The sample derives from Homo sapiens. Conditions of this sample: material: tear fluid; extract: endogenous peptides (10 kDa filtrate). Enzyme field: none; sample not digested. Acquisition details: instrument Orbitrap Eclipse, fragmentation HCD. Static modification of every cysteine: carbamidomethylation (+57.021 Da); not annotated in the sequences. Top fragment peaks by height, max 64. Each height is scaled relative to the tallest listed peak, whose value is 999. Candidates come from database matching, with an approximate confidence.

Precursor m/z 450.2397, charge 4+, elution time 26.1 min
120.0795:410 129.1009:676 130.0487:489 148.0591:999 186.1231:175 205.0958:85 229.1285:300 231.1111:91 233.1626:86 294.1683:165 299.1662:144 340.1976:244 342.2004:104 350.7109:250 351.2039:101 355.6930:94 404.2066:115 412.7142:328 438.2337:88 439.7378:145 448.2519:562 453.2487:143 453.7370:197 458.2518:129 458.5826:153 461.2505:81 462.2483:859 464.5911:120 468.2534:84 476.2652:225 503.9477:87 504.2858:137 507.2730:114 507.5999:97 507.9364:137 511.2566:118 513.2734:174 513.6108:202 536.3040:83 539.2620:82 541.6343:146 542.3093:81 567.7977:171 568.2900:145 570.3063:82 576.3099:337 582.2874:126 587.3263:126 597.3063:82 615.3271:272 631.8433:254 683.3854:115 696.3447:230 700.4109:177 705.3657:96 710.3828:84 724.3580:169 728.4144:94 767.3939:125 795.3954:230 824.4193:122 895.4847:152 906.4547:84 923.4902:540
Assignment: KAGKGMHGGVPGGKQFIE 90%
PTMs: none; Calculated monoisotopic mass: 1796.9356 Da; Share of listed intensity explained: 49%; Bonds covered: 8 of 17; Stretches of unproven order: K1-H7, P11-G13, Q15-F16
Fragment matches: y1 148.0591; b10^2 462.2483; b10 923.4902; y1-H2O 130.0487; b3-H2O^2 120.0795; b9^2 412.7142; int PGGKQF 615.3271; b14^2 631.8433; int PGGK 340.1976; b16^3+i 513.6108; b10-NH3^2 453.7370; int GK 186.1231; b16^3 513.2734; b13^2 567.7977; b10-H2O^2 453.2487; b8 767.3939; b9 824.4193; y10-H2O^2 507.2730; b7^2 355.6930; y8^2 438.2337; b7 710.3828; int PGGKQ 468.2534; b10-NH3 906.4547; int GKQF 461.2505